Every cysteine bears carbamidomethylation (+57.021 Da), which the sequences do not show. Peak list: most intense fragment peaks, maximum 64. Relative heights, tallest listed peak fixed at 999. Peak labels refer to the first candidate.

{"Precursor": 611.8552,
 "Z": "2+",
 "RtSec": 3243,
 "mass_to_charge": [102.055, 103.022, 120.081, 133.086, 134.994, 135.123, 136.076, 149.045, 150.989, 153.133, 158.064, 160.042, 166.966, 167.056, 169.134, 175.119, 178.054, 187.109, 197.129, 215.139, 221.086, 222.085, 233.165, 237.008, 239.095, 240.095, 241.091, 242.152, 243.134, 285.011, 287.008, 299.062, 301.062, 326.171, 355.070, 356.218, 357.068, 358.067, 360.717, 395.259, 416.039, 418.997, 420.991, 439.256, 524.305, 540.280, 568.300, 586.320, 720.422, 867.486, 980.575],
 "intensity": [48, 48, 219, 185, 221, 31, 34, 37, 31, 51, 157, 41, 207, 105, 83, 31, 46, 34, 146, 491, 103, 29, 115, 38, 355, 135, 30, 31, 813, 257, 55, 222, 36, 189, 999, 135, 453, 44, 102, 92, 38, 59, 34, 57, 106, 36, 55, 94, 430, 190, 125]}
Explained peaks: y1 (153.133), y3 (395.259), y4 (524.305), y6 (720.422), y6²⁺ (360.717), y7 (867.486), y8 (980.575), b2 (243.134), b3 (356.218), y1-H2O (135.123), a2 (215.139), PVE internal (326.171), PVEL internal (439.256), PVELE internal (568.300), imm E (102.055), imm F (120.081)
Potential peptides:
- LELFPVELEK(+6), probability 99%
Modifications: a heavy SILAC label on K10 | Backbone bonds with an ion: 6 of 9 | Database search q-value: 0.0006 | Neutral mass: 1221.696 Da | Stretches of unproven order: L1-E2, P5-V6, L8-E9

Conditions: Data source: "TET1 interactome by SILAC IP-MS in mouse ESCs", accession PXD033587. The sample originates from Mus musculus. The study asks whether TET1 has catalytic activity-independent functions at bivalent genes in mouse embryonic stem cells by mapping its protein interactome. FLAG-tagged TET1 immunoprecipitates were compared with empty-vector immunoprecipitates by SILAC, in two label-swapped biological replicates. Sample details: material: embryonic stem cells; silac mix: Tet1 FLAG IP (light) vs empty vector IP (heavy). Enzymatic digestion was performed using trypsin. Data were collected with HCD fragmentation on LTQ Orbitrap Velos.